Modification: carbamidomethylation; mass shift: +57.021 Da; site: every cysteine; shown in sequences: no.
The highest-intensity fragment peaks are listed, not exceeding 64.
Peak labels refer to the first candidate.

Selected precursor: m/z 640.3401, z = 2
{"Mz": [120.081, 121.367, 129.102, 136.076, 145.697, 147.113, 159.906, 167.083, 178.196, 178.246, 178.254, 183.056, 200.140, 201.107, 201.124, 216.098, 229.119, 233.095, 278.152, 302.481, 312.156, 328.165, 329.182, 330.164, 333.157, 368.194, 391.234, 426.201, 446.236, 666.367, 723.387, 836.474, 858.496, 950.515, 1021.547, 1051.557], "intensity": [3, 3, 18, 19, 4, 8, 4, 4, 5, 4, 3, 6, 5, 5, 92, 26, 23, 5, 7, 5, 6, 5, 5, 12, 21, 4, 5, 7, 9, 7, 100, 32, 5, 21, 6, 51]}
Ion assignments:
147.11 → y1
278.15 → y2
391.23 → y3
666.37 → y5
723.39 → y6
836.47 → y7
950.52 → y8
1051.56 → y9
229.12 → b2
330.16 → b3
129.10 → y1-H2O
312.16 → b3-H2O
426.20 → b4-H2O
201.12 → a2
216.10 → int(TN)
329.18 → int(ITN)
333.16 → int(GFQ)
120.08 → F immonium
Sequence: DITNIGFQIMK, probability 0.99
Modifications: none; Precursor error: +1.1 ppm; Cleavages seen: 8 of 10; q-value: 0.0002; Protein match: Esterase E4-like (LOC113492816, A0A7E5VDB9); Organism: Trichoplusia ni; Neutral mass: 1278.666 Da; Stretches of unproven order: D1-I2, F7-Q8

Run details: Species in the dataset: Spodoptera frugiperda and Trichoplusia ni. Conditions of this sample: strain: High Five; material: cells; extract: tryptic peptides, high pH reversed-phase prefractionated; method: MaxQuant Andromeda peak list, HCD FTMS. The enzyme used for digestion was trypsin. Fragments with a clear isotope pattern were recalculated as singly charged ions.